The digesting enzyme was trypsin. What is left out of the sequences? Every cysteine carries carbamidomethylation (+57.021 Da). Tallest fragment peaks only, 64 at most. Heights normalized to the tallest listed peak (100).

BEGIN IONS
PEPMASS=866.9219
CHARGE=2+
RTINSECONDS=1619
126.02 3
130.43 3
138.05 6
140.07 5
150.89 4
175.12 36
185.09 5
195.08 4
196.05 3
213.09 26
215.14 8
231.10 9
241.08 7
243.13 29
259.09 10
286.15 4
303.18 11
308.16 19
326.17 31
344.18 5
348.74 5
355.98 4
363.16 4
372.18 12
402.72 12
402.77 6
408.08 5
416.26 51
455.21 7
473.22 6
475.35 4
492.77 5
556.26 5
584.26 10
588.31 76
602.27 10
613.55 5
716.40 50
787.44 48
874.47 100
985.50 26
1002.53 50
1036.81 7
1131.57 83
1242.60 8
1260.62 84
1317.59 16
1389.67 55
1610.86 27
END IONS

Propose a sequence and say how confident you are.
ETLEEEQSAKGDLQR, probability 99%

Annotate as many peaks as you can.
ion	m/z
y_1	175.12
b_2-18	213.09
int TL	215.14
b_2	231.10
int EE-18	241.08
int LE	243.13
int EE	259.09
y_2-17	286.15
y_2	303.18
b_3-18	326.17
b_3	344.18
int LEE	372.18
y_3	416.26
b_4-18	455.21
b_4	473.22
y_9-18^2	492.77
b_5-18	584.26
y_5	588.31
b_5	602.27
y_6	716.40
y_7	787.44
y_8	874.47
y_9-17	985.50
y_9	1002.53
y_10	1131.57
y_11-18	1242.60
y_11	1260.62
b_12	1317.59
y_12	1389.67

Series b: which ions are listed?
b2, b3, b4, b5 and b12.

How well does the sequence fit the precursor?
The computed m/z is 866.9210; the error is therefore +1.0 ppm.

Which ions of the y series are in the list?
y1, y2, y3, y5, y6, y7, y8, y9, y10, y11 and y12.

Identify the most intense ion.
The ion y_8 accounts for m/z 874.47: the last 8 residues (SAKGDLQR), charge 1+.